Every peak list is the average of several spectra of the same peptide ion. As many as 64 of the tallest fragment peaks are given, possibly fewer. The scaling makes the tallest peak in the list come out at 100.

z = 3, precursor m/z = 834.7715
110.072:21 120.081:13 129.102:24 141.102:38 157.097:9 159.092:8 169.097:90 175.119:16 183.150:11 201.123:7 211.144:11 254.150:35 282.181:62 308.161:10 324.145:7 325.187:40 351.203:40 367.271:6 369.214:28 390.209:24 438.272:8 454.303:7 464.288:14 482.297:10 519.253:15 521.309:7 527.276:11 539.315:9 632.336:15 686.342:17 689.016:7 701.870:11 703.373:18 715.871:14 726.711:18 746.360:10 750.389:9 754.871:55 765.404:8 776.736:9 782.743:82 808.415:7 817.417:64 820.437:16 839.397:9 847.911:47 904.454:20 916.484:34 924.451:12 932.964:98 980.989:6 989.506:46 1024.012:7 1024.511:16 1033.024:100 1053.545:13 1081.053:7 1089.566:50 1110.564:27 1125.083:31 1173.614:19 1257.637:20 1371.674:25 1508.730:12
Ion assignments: 175.12 (y1+ +R), 390.21 (y3+ +SQ), 519.25 (y4+ +E), 632.34 (y5+ +L), 703.37 (y6+ +A), 817.42 (y7+ +N), 916.48 (y8+ +V), 1053.55 (y9+ +H), 527.28 (y9++), 1110.56 (y10+ +G), 1257.64 (y11+ +F), 1371.67 (y12+ +N), 686.34 (y12++), 1508.73 (y13+ +H), 754.87 (y13++), 847.91 (y14++ +W), 904.45 (y15++ +L), 932.96 (y16++ +G), 989.51 (y17++ +L), 1033.02 (y18++ +S), 1089.57 (y19++ +L), 726.71 (y19+++), 1125.08 (y20++ +A), 750.39 (y20+++), 1173.61 (y21++ +P), 782.74 (y21+++), 157.10 (b1+ +(carb)-L), 254.15 (b2+ +P), 325.19 (b3+ +A), 438.27 (b4+ +L), 308.16 (y5-NH3++), 746.36 (y13-NH3++), 839.40 (y14-NH3++), 924.45 (y16-NH3++), 980.99 (y17-NH3++), 1024.01 (y18-H2O++), 1024.51 (y18-NH3++), 1081.05 (y19-NH3++), 129.10 (a1+), 141.10 (internal PA-CO), 169.10 (internal PA), 201.12 (internal LS), 282.18 (internal PAL), 324.15 (internal WH), 369.21 (internal PALS), 482.30 (internal PALSL), 539.32 (internal PALSLG), 110.07 (H immonium), 120.08 (F immonium), 159.09 (W immonium)
Ranked matches:
1) (carb)-LPALSLGLWHNFGHVNALESQR (confidence 99%)
Mods: carbamylation on the N-terminus | Formula: C113H172N34O31 | Calculated monoisotopic mass: 2501.2928 Da | Explained intensity: 89% | Species: Escherichia coli

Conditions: The sample analysed here came from Escherichia coli. Peptides were fragmented with HCD.